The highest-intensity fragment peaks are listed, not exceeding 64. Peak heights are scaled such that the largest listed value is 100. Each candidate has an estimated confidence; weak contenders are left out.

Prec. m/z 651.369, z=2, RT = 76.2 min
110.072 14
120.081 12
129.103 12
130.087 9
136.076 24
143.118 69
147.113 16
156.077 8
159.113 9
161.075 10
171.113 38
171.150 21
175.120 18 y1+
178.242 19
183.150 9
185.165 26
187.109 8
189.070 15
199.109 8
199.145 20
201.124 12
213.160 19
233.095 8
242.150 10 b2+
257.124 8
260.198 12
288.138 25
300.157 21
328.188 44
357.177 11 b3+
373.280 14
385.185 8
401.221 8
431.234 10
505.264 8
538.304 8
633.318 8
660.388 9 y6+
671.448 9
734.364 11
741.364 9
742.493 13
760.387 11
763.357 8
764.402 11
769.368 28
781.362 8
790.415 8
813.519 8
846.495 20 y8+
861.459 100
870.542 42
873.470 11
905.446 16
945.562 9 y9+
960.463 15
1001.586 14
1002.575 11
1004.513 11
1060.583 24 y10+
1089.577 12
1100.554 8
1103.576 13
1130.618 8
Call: LQDVSVMAAVIR, probability 0.80
Probably mixed in: DWQHTLPIPETQGMAAR/3 at m/z 650.99, with y6+ = 633.318, y7+ = 734.364, b6+ = 781.362, y9+ = 960.463

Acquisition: In terms of species, the sample is from Moorella thermoacetica ATCC 39073. Sample details: strain: ATCC 39073. The sample was digested using trypsin. Spectra were acquired by HCD fragmentation; the instrument was Orbitrap Fusion Lumos.